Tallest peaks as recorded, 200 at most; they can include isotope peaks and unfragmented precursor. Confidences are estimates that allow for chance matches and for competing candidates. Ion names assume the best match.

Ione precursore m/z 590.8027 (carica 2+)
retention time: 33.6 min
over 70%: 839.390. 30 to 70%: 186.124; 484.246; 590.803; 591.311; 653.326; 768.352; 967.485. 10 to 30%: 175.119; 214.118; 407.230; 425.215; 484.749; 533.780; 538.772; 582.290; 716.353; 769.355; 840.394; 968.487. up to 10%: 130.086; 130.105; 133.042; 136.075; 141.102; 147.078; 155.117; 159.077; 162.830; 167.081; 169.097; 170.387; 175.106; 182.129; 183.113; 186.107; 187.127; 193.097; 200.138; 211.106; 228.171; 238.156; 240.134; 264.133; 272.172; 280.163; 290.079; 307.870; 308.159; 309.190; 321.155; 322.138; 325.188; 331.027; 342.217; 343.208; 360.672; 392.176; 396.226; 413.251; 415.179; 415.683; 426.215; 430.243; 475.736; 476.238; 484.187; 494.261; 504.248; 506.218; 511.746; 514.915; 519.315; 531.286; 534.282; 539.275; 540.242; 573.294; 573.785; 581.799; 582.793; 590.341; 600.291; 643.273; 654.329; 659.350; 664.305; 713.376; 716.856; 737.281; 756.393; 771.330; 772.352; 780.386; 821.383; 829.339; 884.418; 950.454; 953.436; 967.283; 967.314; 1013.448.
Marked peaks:
175.119	y1
425.215	y3
540.242	y4
653.326	y5
768.352	y6
839.390	y7
967.485	y8
484.246	y8^2+
533.780	y9^2+
214.118	b2
342.217	b3
413.251	b4
756.393	b7
321.155	y2-NH3
821.383	y7-H2O
950.454	y8-NH3
475.736	y8-NH3^2+
325.188	b3-NH3
396.226	b4-NH3
186.124	a2
581.799	precursor-H2O^2+
582.290	precursor-NH3^2+
590.803	precursor^2+
200.138	internal KA
228.171	internal VK
136.075	imm Y
187.127	a2 M+1
426.215	y3 M+1
476.238	y8-NH3^2+ M+1
484.749	y8^2+ M+1
534.282	y9^2+ M+1
582.793	precursor-NH3^2+ M+1
591.311	precursor^2+ M+1
654.329	y5 M+1
769.355	y6 M+1
840.394	y7 M+1
968.487	y8 M+1
Candidates, best first:
- NVKADIDSYR	0.99
Mass error: +2.1 ppm
Matched intensity: 74%
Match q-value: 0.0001
Order taken from the database: S8-Y9
Likely also present: TTC[Carbamidomethyl]QDITEC[Carbamidomethyl]QTSPAR (3+), giving y3 343.208, y4 430.243, y5 531.286, y6 659.350

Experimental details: Organism(s): Mus musculus. The peptides come from proteins digested with trypsin. Instrument used: Q Exactive. Fragmentation used: HCD.